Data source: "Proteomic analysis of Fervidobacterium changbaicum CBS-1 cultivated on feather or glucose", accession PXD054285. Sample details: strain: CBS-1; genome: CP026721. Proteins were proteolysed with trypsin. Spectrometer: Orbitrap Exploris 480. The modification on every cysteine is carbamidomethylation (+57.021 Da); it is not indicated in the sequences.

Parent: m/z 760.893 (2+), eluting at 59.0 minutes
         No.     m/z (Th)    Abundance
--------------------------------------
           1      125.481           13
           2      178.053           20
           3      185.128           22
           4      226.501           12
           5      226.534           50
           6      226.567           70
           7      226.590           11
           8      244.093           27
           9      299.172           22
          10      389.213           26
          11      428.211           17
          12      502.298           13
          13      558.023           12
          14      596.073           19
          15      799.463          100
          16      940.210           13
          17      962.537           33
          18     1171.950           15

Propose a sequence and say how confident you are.
LANEMYPTVLNQK [98%]

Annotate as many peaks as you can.
185.128 (b2); 244.093 (internal NE); 299.172 (b3); 389.213 (y3); 428.211 (b4); 502.298 (y4); 799.463 (y7); 962.537 (y8)

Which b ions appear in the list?
b2, b3 and b4.

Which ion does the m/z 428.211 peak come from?
m/z 428.211 is b4: the first 4 residues (LANE), charge 1+.